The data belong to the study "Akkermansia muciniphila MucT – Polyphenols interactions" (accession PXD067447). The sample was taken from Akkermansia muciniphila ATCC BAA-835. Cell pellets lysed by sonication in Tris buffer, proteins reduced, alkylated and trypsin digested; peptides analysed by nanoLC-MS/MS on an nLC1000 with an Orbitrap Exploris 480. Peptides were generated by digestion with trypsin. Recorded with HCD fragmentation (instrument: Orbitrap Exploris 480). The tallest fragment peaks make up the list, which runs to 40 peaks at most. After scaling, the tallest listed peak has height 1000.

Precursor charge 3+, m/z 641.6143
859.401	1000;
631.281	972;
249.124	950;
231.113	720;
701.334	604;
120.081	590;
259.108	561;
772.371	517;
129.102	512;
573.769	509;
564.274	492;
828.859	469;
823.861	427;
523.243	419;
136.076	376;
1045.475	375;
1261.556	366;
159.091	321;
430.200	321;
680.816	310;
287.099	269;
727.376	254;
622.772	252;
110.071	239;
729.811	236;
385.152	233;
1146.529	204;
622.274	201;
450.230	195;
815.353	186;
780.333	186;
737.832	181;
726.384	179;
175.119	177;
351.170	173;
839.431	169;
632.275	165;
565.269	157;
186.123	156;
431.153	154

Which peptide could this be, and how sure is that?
{"EFGDNVDTWSAHNSTSR": "99%"}

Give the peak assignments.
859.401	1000 y8+;
631.281	972 y11++;
249.124	950 a2+;
231.113	720 ?;
701.334	604 y6+;
120.081	590 immonium F;
259.108	561 b2-H2O+;
772.371	517 y7+;
129.102	512 ?;
573.769	509 y10++;
564.274	492 y5+;
828.859	469 ?;
823.861	427 y15++;
523.243	419 y9++;
136.076	376 ?;
1045.475	375 y9+;
1261.556	366 y11+;
159.091	321 immonium W;
430.200	321 y8++;
680.816	310 y12++;
287.099	269 internal GDN;
727.376	254 ?;
622.772	252 y11-NH3++;
110.071	239 immonium H;
729.811	236 ?;
385.152	233 ?;
1146.529	204 y10+;
622.274	201 y11-H2O++;
450.230	195 y4+;
815.353	186 y15-NH3++;
780.333	186 ?;
737.832	181 y13++;
726.384	179 ?;
175.119	177 y1+;
351.170	173 y6++;
839.431	169 ?;
632.275	165 ?;
565.269	157 ?;
186.123	156 ?;
431.153	154 b4-H2O+

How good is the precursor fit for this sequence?
Theoretical m/z 641.6136; mass error +1.0 ppm.